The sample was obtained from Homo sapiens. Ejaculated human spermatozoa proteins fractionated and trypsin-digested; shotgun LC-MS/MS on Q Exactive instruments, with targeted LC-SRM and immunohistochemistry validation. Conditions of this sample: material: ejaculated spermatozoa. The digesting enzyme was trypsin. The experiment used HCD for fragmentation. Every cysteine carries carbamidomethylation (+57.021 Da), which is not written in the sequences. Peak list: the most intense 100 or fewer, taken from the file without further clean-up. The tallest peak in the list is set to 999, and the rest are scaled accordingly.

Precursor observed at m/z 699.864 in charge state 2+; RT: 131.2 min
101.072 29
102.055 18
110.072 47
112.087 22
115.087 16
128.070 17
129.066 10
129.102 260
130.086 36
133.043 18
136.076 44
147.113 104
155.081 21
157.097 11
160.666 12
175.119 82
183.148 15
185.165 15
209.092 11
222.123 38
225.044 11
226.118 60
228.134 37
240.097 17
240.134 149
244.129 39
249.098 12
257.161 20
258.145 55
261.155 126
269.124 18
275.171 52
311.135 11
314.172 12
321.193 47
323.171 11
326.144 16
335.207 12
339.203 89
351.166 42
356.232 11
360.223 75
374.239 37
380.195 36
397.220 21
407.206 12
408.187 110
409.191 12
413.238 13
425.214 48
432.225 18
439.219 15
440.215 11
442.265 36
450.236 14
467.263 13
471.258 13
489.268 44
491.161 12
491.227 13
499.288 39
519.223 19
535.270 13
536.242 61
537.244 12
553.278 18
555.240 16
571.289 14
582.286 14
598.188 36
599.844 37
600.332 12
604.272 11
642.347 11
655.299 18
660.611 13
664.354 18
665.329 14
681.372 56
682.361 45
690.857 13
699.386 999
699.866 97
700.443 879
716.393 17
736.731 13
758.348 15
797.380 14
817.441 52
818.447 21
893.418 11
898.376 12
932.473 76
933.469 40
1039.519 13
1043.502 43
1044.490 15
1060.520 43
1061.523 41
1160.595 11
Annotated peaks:
- imm. Q, 101.072
- imm. E, 102.055
- y1-H2O, 129.102
- y1-NH3, 130.086
- y1, 147.113
- b2-H2O, 222.123
- b2, 240.134
- y2-NH3, 244.129
- y2, 261.155
- b3-H2O, 321.193
- b3, 339.203
- internal KVQ, 356.232
- y3, 360.223
- b4-NH3, 450.236
- b4, 467.263
- y4-H2O, 471.258
- y4, 489.268
- y10-H2O^2, 571.289
- b5, 582.286
- b6-H2O, 665.329
- prec-H2O^2, 690.857
- prec^2, 699.866
- y6, 716.393
- b7, 797.380
- y7, 817.441
- y7 iso1, 818.447
- y8, 932.473
- y8 iso1, 933.469
- y9-NH3, 1043.502
- y9, 1060.520
- y9 iso1, 1061.523
Peptide call: (-17.03)-QKVQDTNLEVNK
Confidence: 99%
Not ruled out: -
Modifications: cyclisation to pyroglutamate on the N-terminus; Elemental formula: C59H99N17O22; Bond coverage: 10 of 11; From protein: Testis-specific gene 10 protein (TSGA10, Q9BZW7); Residues: 387-398; Residues the ladder does not order: Q1-K2